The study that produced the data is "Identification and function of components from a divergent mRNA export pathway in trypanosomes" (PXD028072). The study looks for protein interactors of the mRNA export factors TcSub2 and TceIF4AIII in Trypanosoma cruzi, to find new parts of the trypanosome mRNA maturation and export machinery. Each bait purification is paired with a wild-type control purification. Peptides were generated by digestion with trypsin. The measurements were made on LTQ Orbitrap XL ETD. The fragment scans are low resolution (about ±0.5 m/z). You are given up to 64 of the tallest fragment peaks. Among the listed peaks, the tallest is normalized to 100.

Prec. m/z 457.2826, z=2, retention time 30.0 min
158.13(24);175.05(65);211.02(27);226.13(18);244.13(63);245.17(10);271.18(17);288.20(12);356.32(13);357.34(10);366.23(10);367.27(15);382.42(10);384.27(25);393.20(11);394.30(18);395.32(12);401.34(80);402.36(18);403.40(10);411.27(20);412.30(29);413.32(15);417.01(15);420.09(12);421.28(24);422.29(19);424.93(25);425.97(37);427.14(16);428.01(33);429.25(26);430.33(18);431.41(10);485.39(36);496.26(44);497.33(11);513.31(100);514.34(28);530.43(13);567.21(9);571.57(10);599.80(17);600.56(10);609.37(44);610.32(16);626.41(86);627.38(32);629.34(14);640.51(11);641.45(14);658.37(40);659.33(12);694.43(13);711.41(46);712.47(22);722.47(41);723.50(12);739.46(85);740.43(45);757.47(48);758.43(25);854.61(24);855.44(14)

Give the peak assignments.
- b4, 513.31
- b5, 626.41
- b6, 739.46
- y3, 401.34
- y1, 175.05
- y6, 757.47
- b6 iso1, 740.43
- b4-NH3, 496.26
- b5-NH3, 609.37
- b6-NH3, 722.47
- y5, 658.37
- b5 iso1, 627.38
- b4 iso1, 514.34
- b3, 384.27
- y6 iso1, 758.43
- y1-NH3, 158.13
- y3 iso1, 402.36
- y2-NH3, 271.18
- b5-NH3 iso1, 610.32
- b3-NH3, 367.27
- a3, 356.32
- y4, 530.43
- b6-NH3 iso1, 723.50
- y2, 288.20
- y5 iso1, 659.33
- b4-NH3 iso1, 497.33
- b3-H2O, 366.23

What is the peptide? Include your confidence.
- RVQELLR: 0.99

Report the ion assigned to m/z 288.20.
The peak at m/z 288.20 is the ion y2, which here means the last 2 residues (LR), charge 1+.